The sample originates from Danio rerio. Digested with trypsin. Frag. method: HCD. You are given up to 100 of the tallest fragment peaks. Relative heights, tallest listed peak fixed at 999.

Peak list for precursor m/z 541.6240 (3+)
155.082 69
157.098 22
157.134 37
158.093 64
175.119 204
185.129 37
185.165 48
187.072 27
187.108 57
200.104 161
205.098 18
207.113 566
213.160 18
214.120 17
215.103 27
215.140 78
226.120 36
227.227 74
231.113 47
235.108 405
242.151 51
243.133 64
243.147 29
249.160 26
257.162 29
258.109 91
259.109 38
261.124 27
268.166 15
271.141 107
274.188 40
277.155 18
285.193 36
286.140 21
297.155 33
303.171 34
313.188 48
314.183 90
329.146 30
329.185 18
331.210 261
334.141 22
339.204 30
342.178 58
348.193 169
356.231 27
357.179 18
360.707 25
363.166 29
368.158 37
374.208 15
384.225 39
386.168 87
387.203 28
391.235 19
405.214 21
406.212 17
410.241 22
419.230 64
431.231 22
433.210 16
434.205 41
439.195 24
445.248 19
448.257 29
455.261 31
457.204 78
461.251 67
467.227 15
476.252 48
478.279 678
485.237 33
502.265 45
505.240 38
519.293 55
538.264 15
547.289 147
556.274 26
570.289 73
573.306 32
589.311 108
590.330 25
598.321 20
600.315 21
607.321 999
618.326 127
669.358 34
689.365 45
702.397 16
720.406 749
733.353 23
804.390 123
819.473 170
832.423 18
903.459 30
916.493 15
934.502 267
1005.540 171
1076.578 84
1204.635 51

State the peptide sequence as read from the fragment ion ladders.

At charge 3+, a precursor m/z of 541.6240 gives a neutral mass of 1621.850 Da.

y series, read from the C-terminus, starting from water plus a proton (19.018):
y1 175.119: +156.101 = R
y2 274.188: +99.069 = V
y3 331.210: +57.022 = G
y4 478.279: +147.069 = F
y5 607.321: +129.042 = E
y6 720.406: +113.085 = L/I
y7 819.473: +99.067 = V
y8 934.502: +115.029 = D
y9 1005.540: +71.038 = A
y10 1076.578: +71.038 = A
y? 1204.635: +128.057 = tentatively Q, or A + G, order unknown
Subtract the last y ion from the whole peptide (MH+): 418.22 = a gap that this step does not resolve

Starting from a proton (1.007), the b series reads from the N-terminus:
b2 235.108: +234.101 = tentatively A + Y, or F + S, or H + P, order unknown
b3 348.193: +113.085 = L/I
b4 419.230: +71.037 = A
b5 476.252: +57.022 = G
b6 547.289: +71.037 = A
b7 618.326: +71.037 = A
b8 689.365: +71.039 = A
b9 804.390: +115.025 = D
b10 903.459: +99.069 = V

These steps get as far as {234.101}LAGAAADVLEFGVR, leaving the gaps open. I and L are not distinguished.

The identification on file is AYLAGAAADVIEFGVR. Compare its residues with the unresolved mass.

234.101 = AY (calculated 234.100)
Calculated mass 1621.846 Da; observed 1621.850 Da.

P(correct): 0.99
Peak labels:
- y5, 607.321
- y6, 720.406
- y4, 478.279
- a2, 207.113
- b2, 235.108
- y8, 934.502
- y3, 331.210
- y1, 175.119
- y9, 1005.540
- y7, 819.473
- b3, 348.193
- internal-AGA, 200.104
- b6, 547.289
- b7, 618.326
- b9, 804.390
- y5-H2O, 589.311
- internal-AGAA, 271.141
- internal-AAD, 258.109
- y3-NH3, 314.183
- y10, 1076.578
- internal-IE-CO, 215.140
- y4-NH3, 461.251
- internal-IE, 243.133
- b4, 419.230
- y1-NH3, 158.093
- internal-DV-CO, 187.108
- a6, 519.293
- internal-LAG, 242.151
- y12, 1204.635
- b5, 476.252
- internal-LAGA, 313.188
- internal-VI-CO, 185.165
- b8, 689.365
- y2, 274.188
- internal-LA, 185.129
- internal-LA-CO, 157.134
- b10, 903.459
- internal-AAAD, 329.146
- y2-NH3, 257.162
- a5, 448.257
- internal-AD, 187.072
- internal-DV, 215.103
- internal-YL-CO, 249.160
- a7, 590.330
- y6++, 360.707
- internal-EFG, 334.141
- internal-GV, 157.098
- y7++, 410.241
- internal-YLAG, 405.214
- b7-H2O, 600.315
- internal-ADV, 286.140
- a4, 391.235
- internal-AADV, 357.179
- internal-YL, 277.155
- internal-FG, 205.098
- internal-VI, 213.160
- internal-AAA, 214.120
- y6-H2O, 702.397
- internal-EFGV, 433.210
- y8-H2O, 916.493